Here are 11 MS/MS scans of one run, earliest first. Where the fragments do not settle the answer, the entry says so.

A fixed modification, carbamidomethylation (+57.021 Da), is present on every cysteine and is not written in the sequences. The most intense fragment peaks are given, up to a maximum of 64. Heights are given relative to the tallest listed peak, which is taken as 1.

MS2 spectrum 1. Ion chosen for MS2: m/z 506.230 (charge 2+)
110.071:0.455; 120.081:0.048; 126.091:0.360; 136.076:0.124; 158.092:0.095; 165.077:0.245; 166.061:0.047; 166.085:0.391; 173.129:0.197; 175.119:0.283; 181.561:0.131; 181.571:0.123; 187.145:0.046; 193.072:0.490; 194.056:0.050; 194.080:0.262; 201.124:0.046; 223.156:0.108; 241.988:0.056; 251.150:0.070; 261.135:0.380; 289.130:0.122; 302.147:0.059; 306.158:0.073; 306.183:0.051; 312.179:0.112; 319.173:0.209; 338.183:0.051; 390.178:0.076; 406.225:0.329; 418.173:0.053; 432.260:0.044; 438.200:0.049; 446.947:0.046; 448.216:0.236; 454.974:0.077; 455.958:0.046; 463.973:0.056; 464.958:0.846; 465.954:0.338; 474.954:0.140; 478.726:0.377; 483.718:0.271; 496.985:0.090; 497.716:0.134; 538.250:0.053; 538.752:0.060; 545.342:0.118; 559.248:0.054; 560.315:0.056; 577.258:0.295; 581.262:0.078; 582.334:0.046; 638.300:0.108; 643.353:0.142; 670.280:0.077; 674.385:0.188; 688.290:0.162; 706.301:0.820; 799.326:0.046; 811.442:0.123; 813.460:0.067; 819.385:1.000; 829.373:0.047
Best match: no reliable match

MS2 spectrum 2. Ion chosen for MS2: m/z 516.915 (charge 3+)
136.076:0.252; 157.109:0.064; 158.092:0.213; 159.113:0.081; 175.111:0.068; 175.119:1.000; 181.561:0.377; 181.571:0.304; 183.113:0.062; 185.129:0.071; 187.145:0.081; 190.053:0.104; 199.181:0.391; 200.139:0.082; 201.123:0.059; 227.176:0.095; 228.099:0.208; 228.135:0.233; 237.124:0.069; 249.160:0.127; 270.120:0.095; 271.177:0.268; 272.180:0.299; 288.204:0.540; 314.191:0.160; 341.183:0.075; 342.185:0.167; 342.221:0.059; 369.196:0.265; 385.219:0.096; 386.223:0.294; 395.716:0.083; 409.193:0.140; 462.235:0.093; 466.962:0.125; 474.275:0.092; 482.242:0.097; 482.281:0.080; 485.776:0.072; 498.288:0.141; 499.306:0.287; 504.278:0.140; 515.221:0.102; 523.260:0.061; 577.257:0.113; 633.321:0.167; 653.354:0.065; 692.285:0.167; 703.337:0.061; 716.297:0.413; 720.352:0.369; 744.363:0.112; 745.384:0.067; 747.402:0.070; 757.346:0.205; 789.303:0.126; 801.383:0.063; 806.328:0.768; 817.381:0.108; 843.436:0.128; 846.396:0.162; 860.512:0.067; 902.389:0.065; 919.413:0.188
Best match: RENDSNISETVER, probability 0.95
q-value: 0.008
Protein's organism: Saccharomyces cerevisiae
Labelled peaks: y1-H2O (157.11) | y1-NH3 (158.09) | y1 (175.12) | y3-H2O (385.22) | y4 (504.28) | b4 (515.22) | y5 (633.32) | b6 (716.30) | y6 (720.35)
Probably mixed in: LLNDDEASR (2+, m/z 516.75): b2 (227.18) | y5 (577.26) | y6 (692.29) | y7 (806.33) | y8 (919.41)

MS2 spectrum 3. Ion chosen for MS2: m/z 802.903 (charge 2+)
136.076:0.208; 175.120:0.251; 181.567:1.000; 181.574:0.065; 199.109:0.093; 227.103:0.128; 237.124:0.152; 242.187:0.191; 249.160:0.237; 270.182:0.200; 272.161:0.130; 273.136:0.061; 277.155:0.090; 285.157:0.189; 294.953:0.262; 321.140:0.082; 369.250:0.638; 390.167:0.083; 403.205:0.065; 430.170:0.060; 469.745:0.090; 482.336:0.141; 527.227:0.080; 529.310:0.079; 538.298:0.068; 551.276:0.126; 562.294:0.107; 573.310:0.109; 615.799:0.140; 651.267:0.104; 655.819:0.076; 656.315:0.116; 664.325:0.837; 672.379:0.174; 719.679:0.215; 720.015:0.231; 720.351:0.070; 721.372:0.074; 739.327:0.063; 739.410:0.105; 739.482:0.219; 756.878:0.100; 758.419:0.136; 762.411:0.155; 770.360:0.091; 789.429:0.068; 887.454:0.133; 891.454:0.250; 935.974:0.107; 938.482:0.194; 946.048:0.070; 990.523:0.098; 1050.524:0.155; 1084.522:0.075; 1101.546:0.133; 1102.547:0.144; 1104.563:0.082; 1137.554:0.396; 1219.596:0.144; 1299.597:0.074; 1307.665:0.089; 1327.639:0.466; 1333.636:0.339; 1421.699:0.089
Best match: TK(+42.01)NDNVESLNSSVR, probability 0.90
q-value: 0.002
Protein's organism: Saccharomyces cerevisiae
Labelled peaks: y1 (175.12) | b2 (272.16) | y5 (562.29) | y7 (762.41) | y8 (891.45) | y9 (990.52) | y10 (1104.56) | y11 (1219.60) | y12 (1333.64)

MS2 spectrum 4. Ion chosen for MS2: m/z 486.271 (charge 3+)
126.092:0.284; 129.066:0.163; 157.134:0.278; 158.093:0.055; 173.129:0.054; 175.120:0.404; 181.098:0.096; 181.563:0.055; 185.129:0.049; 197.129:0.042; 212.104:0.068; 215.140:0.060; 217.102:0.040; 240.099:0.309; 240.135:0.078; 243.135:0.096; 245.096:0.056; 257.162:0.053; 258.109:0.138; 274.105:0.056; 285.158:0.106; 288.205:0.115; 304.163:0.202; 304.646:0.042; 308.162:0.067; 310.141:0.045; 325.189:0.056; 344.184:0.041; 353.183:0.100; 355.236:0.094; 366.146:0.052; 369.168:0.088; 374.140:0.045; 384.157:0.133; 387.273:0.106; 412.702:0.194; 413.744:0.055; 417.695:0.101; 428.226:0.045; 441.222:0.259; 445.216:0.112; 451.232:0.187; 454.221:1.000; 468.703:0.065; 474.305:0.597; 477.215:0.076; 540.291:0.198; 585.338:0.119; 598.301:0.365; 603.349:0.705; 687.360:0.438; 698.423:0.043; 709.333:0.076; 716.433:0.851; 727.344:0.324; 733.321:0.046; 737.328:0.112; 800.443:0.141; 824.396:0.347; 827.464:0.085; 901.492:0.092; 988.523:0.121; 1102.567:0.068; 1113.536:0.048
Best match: none found

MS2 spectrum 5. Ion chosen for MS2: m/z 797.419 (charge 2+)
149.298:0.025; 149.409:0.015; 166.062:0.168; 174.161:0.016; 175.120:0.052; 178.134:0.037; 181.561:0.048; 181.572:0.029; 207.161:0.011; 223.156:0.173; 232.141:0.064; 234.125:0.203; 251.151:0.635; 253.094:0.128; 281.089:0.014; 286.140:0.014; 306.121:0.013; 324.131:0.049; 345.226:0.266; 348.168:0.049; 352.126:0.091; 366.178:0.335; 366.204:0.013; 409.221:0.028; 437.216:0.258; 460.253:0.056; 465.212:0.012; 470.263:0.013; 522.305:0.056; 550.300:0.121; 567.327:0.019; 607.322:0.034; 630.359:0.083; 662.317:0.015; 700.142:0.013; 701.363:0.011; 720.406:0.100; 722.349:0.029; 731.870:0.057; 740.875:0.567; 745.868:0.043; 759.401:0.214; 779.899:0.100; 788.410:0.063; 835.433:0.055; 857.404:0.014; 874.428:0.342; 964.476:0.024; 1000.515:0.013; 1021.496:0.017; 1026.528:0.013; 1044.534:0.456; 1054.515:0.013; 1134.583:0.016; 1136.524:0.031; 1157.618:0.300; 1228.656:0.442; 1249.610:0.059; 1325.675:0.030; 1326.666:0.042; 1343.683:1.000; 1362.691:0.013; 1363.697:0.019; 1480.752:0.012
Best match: HK(+42.01)EINYHGLERR, probability 0.65 or something unlisted, probability 0.35
Labelled peaks: y1 (175.12) | a3 (409.22) | b3 (437.22) | a4 (522.31) | b4 (550.30) | y5 (630.36) | b11-H2O^2 (701.36) | prec-H2O^2 (788.41) | b7 (964.48) | b8 (1021.50) | y8-H2O (1026.53) | y8 (1044.53) | b9 (1134.58) | y9 (1157.62)

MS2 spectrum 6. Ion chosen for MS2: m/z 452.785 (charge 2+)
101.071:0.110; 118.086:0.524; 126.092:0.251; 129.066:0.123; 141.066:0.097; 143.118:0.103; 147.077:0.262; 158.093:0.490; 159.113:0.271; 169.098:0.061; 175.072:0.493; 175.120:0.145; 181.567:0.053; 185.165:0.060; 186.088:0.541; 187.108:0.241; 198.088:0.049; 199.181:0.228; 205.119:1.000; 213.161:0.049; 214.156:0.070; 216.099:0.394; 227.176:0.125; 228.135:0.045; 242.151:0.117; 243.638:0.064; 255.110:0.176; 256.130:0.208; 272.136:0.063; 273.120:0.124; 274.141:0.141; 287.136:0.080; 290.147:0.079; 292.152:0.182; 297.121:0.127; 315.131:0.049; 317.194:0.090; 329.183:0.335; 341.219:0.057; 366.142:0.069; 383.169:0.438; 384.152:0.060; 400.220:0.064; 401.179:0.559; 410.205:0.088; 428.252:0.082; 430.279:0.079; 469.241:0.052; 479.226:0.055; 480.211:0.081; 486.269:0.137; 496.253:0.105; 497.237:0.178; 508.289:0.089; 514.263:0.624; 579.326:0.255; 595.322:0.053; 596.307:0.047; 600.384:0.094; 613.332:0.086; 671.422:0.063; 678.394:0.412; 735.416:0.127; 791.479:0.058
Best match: LLVAYK(+42.01)R, probability 0.85 or something unlisted, probability 0.15
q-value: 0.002
Protein's organism: Saccharomyces cerevisiae
Labelled peaks: immonium K(ac)-NH3 (126.09) | immonium K(ac) (143.12) | y1-NH3 (158.09) | y1 (175.12) | a2 (199.18) | b2 (227.18) | y3 (508.29) | y4 (579.33) | y5 (678.39) | y6 (791.48)

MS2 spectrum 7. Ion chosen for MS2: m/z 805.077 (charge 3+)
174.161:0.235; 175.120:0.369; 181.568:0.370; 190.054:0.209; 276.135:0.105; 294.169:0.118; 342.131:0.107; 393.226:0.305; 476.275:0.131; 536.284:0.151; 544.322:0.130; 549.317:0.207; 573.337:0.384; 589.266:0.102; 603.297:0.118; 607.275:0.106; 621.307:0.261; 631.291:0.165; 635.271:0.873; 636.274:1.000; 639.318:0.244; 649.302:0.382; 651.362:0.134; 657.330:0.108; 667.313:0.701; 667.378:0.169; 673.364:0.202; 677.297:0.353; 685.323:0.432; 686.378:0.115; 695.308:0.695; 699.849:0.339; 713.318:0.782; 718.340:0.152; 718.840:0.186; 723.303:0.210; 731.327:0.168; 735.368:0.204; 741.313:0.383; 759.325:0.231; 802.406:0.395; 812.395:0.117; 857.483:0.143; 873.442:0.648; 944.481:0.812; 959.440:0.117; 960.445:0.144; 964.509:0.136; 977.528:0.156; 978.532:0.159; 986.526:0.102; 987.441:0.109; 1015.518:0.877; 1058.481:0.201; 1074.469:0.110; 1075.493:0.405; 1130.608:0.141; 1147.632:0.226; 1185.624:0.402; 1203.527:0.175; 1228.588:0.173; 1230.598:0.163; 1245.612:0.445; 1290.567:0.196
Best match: unassigned

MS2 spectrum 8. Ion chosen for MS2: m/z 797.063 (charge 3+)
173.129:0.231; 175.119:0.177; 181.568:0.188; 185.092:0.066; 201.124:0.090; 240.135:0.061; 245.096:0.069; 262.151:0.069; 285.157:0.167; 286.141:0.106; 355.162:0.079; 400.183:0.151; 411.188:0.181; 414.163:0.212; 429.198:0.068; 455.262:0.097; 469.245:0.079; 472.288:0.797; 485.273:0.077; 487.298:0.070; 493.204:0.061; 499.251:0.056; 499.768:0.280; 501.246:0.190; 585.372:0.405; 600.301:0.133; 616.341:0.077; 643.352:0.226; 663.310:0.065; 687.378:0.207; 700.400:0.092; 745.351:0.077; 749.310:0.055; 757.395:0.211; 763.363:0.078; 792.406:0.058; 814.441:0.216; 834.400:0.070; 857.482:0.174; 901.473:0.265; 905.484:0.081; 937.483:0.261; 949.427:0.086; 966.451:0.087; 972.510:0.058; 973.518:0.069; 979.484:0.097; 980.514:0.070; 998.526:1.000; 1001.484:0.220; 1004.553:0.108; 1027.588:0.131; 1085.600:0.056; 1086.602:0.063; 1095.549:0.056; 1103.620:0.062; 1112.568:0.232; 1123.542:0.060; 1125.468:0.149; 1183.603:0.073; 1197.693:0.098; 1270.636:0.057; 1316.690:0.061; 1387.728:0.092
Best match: no peptide assigned

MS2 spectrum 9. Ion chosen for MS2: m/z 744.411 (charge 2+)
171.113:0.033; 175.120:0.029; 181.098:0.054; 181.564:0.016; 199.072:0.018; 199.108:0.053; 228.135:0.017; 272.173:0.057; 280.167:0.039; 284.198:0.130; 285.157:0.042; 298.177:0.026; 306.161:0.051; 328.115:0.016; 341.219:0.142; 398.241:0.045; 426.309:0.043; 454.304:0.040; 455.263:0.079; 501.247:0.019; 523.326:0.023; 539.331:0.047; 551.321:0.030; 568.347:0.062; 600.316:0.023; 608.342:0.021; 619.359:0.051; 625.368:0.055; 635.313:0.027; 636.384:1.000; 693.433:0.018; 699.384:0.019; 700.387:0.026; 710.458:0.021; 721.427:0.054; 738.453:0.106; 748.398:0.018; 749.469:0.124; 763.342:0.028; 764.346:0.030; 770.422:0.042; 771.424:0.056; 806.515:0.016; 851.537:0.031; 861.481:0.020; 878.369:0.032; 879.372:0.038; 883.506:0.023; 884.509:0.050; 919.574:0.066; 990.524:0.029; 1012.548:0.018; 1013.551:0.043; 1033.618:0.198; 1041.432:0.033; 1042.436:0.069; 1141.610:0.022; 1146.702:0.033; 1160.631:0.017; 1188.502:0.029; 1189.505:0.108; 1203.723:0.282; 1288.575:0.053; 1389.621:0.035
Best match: EVVK(+42.01)ELLSSSAQR, probability 0.75 or something unlisted, probability 0.25
Labelled peaks: y1 (175.12) | y6 (635.31) | y7 (748.40) | y8 (861.48) | y9 (990.52) | y10 (1160.63)
Probably mixed in: DTEQEIAVVYYR (2+, m/z 743.37): y3 (501.25) | y4 (600.32) | y5 (699.38) | y6 (770.42) | y7 (883.51) | y8 (1012.55)

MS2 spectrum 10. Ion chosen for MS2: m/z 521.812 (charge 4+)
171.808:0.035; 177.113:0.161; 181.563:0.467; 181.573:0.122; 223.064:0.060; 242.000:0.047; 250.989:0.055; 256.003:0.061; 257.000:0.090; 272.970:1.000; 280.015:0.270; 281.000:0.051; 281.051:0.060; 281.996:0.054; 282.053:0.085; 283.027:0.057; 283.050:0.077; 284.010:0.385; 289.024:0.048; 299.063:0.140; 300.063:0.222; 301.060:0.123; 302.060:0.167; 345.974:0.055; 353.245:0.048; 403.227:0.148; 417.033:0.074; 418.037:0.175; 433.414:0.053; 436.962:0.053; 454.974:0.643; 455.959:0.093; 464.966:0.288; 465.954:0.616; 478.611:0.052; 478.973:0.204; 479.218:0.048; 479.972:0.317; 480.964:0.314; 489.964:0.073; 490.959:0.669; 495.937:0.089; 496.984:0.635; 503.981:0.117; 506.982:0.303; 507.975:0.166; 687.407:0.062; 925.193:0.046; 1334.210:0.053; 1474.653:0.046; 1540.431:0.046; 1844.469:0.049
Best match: no peptide assigned

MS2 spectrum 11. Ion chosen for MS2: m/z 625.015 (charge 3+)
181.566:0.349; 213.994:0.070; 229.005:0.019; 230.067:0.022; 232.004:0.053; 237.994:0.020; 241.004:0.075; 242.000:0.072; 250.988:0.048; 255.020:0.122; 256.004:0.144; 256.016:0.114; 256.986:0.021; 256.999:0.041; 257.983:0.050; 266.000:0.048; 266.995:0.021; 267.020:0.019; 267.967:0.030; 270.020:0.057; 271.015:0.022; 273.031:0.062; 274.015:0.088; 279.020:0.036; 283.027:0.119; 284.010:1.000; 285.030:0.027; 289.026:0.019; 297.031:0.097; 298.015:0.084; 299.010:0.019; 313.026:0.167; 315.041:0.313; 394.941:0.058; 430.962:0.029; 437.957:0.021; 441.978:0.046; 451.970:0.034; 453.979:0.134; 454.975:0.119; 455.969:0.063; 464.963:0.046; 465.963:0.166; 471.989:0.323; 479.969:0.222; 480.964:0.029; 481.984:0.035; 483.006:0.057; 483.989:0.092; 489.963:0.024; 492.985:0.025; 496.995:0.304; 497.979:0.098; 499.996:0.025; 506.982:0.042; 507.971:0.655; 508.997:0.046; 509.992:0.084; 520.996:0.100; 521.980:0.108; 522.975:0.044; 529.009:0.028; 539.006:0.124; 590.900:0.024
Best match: no confident match

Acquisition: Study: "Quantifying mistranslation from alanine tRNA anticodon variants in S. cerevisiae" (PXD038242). Sample from Saccharomyces cerevisiae. Recorded for this sample: material: cells; medium: medium lacking leucine and uracil. Proteolytic enzyme: trypsin. Mass spectrometer: Orbitrap Eclipse. Fragmentation method: HCD.